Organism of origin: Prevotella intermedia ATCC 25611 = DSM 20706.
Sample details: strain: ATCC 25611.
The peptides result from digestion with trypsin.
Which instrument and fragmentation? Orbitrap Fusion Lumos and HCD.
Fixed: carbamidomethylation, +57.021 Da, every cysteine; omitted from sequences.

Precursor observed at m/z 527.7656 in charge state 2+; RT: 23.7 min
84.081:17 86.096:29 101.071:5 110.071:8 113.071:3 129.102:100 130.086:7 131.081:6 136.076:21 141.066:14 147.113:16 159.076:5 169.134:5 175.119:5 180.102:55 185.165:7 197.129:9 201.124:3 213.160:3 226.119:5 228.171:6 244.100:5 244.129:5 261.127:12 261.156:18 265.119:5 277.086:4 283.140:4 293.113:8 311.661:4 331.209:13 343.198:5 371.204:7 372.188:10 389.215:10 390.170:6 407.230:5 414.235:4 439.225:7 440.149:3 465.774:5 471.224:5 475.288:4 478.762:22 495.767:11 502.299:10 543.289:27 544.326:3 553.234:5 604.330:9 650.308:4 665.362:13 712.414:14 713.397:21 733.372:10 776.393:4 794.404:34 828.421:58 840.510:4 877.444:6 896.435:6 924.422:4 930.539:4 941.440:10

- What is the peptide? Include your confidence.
  LM(ox)EYIQNK, probability 99%

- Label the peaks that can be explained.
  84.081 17 imm. K-NH3
86.096 29 imm. L/I
101.071 5 imm. Q
110.071 8 n/a
113.071 3 n/a
129.102 100 y1-H2O
130.086 7 y1-NH3
131.081 6 n/a
136.076 21 imm. Y
141.066 14 n/a
147.113 16 y1
159.076 5 n/a
169.134 5 n/a
175.119 5 n/a
180.102 55 n/a
185.165 7 n/a
197.129 9 b2-CH4SO
201.124 3 n/a
213.160 3 n/a
226.119 5 n/a
228.171 6 n/a
244.100 5 n/a
244.129 5 y2-NH3
261.127 12 b2
261.156 18 y2
265.119 5 n/a
277.086 4 n/a
283.140 4 n/a
293.113 8 n/a
311.661 4 n/a
331.209 13 n/a
343.198 5 n/a
371.204 7 y3-H2O
372.188 10 y3-NH3
389.215 10 y3
390.170 6 b3
407.230 5 n/a
414.235 4 n/a
439.225 7 y7-CH4SO²⁺
440.149 3 internal-M(ox)EY
465.774 5 n/a
471.224 5 y7²⁺
475.288 4 n/a
478.762 22 n/a
495.767 11 prec-CH4SO²⁺
502.299 10 y4
543.289 27 n/a
544.326 3 n/a
553.234 5 b4
604.330 9 n/a
650.308 4 n/a
665.362 13 y5
712.414 14 n/a
713.397 21 n/a
733.372 10 n/a
776.393 4 y6-H2O
794.404 34 y6
828.421 58 n/a
840.510 4 n/a
877.444 6 y7-CH4SO
896.435 6 n/a
924.422 4 y7-NH3
930.539 4 n/a
941.440 10 y7
Another precursor seems to contribute: VKDGLPDGVR (2+, m/z 528.30): y1 175.119, b2 228.171, y3 331.209, b3 343.198, y5 543.289, y7 713.397, y8 828.421